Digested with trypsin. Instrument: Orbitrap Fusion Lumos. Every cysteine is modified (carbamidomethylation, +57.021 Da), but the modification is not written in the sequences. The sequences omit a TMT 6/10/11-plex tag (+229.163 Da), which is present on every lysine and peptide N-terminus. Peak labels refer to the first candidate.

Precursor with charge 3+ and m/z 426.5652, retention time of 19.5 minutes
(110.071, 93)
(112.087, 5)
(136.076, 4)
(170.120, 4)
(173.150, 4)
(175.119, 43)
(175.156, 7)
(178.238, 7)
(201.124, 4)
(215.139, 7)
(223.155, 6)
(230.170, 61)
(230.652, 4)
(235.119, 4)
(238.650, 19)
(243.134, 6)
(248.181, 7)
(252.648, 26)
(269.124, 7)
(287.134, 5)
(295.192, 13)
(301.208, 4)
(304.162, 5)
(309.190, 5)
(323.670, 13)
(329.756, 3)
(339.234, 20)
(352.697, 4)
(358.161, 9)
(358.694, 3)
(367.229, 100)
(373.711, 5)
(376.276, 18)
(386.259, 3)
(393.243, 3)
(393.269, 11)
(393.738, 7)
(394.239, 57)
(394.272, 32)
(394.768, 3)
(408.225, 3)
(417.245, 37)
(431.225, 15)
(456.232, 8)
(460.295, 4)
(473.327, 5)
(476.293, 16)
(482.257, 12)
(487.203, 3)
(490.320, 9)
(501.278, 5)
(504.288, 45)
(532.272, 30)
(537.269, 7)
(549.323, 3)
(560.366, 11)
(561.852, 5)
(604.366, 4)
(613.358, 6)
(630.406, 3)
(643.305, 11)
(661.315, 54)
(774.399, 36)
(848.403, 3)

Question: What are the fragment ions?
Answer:
mz,ion
175.12,y1
304.16,y2
417.25,y3
532.27,y4
661.32,y5
774.40,y6
456.23,y7^2
367.23,b1
504.29,b2
252.65,b2^2
309.19,b3^2
373.71,b4^2
431.23,b5^2
287.13,y2-NH3
643.31,y5-H2O
339.23,a1
476.29,a2
215.14,internal LE-CO
243.13,internal LE
358.16,internal LED
487.20,internal EDLE
110.07,imm. H
112.09,imm. R-NH3
230.17,tag ion

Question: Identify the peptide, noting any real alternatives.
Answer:
* HHLEDLER (99%)

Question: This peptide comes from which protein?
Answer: Serpin domain-containing protein (SERPING1, A0ABI7Y7Z6), residues 377 to 384.

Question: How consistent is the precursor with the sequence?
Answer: The expected m/z is 426.5648, making the error +0.8 ppm.

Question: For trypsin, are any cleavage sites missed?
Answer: It has none.